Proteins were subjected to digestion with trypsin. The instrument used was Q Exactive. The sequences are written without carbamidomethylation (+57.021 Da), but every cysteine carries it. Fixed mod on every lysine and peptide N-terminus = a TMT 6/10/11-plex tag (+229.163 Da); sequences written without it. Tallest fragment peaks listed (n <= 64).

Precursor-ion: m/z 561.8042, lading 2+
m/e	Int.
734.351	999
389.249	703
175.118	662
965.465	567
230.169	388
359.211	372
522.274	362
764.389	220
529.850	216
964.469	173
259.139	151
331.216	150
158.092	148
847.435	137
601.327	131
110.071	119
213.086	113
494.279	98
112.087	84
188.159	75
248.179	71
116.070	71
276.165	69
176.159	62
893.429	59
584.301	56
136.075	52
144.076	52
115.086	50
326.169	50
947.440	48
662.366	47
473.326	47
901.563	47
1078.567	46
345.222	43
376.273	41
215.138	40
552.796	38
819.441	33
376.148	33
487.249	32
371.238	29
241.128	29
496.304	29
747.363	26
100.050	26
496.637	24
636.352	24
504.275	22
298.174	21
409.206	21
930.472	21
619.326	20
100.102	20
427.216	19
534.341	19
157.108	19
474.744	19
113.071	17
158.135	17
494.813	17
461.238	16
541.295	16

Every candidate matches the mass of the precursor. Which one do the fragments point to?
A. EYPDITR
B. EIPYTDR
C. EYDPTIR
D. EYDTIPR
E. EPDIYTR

Pick A, EYPDITR.

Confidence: very high
Fragment assignments:
mz,ion
175.118,y1 +R
276.165,y2 +T
389.249,y3 +I
504.275,y4 +D
601.327,y5 +P
764.389,y6 +Y
359.211,b1 +E
522.274,b2 +Y
619.326,b3 +P
734.351,b4 +D
847.435,b5 +I
157.108,y1-H2O
158.092,y1-NH3
259.139,y2-NH3
371.238,y3-H2O
487.249,y4-NH3
584.301,y5-NH3
747.363,y6-NH3
930.472,b6-H2O
331.216,a1
494.279,a2
819.441,a5
552.796,parent-H2O++
213.086,int(PD)
215.138,int(IT)
326.169,int(PDI)
376.148,int(YPD)
427.216,int(PDIT)
112.087,imm(R-NH3)
136.075,imm(Y)
230.169,intact tag